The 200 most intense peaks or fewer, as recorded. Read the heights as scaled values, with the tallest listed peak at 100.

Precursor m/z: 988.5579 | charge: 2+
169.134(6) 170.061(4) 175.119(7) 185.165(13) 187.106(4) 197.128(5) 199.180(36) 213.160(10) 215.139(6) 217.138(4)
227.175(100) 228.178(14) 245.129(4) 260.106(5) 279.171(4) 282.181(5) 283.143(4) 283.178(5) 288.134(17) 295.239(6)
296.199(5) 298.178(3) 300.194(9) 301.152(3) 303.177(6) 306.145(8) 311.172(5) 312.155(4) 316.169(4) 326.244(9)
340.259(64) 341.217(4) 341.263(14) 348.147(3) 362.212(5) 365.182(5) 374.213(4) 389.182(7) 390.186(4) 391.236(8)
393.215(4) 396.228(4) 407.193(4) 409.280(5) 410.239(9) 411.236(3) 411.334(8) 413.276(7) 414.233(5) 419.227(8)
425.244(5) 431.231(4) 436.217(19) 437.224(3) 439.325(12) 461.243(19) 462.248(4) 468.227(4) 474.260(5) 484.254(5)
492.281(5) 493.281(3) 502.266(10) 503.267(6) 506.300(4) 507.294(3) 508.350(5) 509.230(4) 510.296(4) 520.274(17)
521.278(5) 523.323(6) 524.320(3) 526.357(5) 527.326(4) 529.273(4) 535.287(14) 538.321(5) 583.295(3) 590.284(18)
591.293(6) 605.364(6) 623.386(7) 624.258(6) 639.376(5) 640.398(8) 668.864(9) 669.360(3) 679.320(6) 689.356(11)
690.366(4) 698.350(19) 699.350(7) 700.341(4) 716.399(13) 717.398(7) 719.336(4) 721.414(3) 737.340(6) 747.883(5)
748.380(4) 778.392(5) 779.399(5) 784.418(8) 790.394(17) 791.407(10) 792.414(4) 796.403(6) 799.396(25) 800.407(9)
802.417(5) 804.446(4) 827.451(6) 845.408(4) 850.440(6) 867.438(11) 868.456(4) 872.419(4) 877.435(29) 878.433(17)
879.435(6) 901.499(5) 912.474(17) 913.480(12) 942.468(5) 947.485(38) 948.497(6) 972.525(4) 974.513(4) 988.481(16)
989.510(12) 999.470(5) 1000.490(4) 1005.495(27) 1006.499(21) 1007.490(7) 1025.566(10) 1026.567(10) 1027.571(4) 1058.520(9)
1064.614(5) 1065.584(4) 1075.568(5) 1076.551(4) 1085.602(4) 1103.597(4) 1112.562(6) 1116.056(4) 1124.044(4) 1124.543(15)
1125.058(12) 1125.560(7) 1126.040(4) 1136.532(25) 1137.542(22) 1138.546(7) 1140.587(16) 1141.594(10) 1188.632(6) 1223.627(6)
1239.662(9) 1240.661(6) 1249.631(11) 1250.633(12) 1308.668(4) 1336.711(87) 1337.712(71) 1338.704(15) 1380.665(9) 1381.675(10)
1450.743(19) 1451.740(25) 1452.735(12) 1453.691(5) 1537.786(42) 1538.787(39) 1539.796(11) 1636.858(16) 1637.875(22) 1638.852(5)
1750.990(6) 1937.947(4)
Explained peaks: y5 698.350 | y6 +T 799.396 | y7 +L 912.474 | y8 +I 1025.566 | y9 +D 1140.587 | y10 +V 1239.662 | y11 +P 1336.711 | y11++ 668.864 | y12 +N 1450.743 | y13 +S 1537.786 | y14 +V 1636.858 | b2 +LL 227.175 | b3 +I 340.259 | b4 +V 439.325 | b5 +S 526.357 | b6 +N 640.398 | b10 1064.614 | y2-NH3 316.169 | b5-H2O 508.350 | b6-NH3 623.386 | a2 199.180 | a4 411.334 | int. VSN-H2O 283.143 | int. IVS 300.194 | int. VSN 301.152 | int. NPV 311.172 | int. PVDI 425.244 | int. PVDILT 639.376 | b2 13C 228.178 | b3 13C 341.263 | y11++ 13C 669.360 | y5 13C 699.350 | y7 13C 913.480 | y9 13C 1141.594 | y10 13C 1240.661 | y11 13C 1337.712 | y11 13C2 1338.704 | y12 13C 1451.740 | y12 13C2 1452.735 | y13 13C 1538.787 | y13 13C2 1539.796 | y14 13C 1637.875
Potential peptides:
#1 LLIVSNPVDILTYMAWK (confidence 90%)
Modified residues: none
Molecular formula: C94H150N20O24S
Calculated monoisotopic mass: 1975.0853 Da
Precursor error: +8.1 ppm
Share of listed intensity explained: 44%
Bonds covered: 11 of 16
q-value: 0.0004
Measured neutral mass: 1975.101 Da
Order not shown by the fragments: Y13-K17
Apparently also in the isolation window: ASFITPVPGGVGPMTVAMLMQSTVESAQR [z=3] - y1 175.119 | b3 306.145 | b7 716.399 | b11 1026.567 | y11 1249.631 | y12 1380.665

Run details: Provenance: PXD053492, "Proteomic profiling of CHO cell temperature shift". The sample material stems from Cricetulus griseus. Recorded for this sample: strain: CHO-K1 (monoclonal antibody producing); material: cells; medium: SFM-II; treatment: 37 °C (no shift). The proteins underwent trypsin digestion. The instrument in this experiment was Orbitrap Eclipse; ions were fragmented by HCD.